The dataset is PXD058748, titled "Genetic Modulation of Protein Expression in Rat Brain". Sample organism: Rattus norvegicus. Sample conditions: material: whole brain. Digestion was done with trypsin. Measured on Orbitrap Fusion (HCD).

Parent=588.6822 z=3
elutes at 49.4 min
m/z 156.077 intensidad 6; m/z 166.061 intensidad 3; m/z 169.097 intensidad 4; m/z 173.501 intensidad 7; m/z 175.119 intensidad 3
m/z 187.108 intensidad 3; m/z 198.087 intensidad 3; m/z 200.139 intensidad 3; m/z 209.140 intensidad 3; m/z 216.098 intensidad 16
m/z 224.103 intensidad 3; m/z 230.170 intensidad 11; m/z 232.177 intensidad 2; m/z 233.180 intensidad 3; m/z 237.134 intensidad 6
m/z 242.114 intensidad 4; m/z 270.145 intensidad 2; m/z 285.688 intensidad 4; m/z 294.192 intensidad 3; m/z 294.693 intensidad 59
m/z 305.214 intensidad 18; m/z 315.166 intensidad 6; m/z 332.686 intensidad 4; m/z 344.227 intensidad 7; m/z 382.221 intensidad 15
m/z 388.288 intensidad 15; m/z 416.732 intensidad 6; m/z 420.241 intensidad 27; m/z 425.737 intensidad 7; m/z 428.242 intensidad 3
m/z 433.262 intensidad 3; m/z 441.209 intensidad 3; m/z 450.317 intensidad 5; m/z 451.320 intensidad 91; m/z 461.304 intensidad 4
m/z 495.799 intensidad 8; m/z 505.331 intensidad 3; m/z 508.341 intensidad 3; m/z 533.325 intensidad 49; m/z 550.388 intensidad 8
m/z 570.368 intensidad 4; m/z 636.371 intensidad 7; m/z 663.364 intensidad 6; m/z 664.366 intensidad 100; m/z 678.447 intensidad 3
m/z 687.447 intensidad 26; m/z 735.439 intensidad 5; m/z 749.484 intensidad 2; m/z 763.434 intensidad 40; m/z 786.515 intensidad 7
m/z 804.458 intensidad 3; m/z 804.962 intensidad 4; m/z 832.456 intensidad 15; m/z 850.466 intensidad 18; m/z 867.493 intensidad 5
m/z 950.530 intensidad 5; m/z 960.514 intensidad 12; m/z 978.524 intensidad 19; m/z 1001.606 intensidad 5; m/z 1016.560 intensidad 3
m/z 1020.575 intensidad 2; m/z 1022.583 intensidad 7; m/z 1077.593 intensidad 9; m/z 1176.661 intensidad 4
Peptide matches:
1) [TMTpro]-DLMVSQVVHK[TMTpro] | almost certain, 99%
Mods: a TMTpro tag on the N-terminus and a TMTpro tag on K10; Elemental formula: C66[13C]14H136N16[15N]4O21S; Calculated monoisotopic mass: 1763.0261 Da; Precursor error: -0.7 ppm; Intensity explained: 77%; Bonds covered: 9 of 9; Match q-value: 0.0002; Observed mass: 1763.025 Da; Order not fixed by the main ion series: none
Assigned peaks: y1+ 451.32, y2++ 294.69, y3+ 687.45, y3++ 344.23, y4+ 786.52, y6+ 1001.61, b1+ 420.24, b2+ 533.33, b3+ 664.37, b4+ 763.43, b5+ 850.47, b6+ 978.52, b7+ 1077.59, b8+ 1176.66, y2-H2O+ 570.37, b5-H2O+ 832.46, b6-H2O+ 960.51, a2+ 505.33, a3+ 636.37, a4+ 735.44, a6+ 950.53, internal-VS-H2O 169.10, internal-VS 187.11, internal-SQ-H2O 198.09, internal-VH-CO 209.14, internal-SQ 216.10, internal-VH 237.13, internal-VSQ 315.17, whole tag 305.21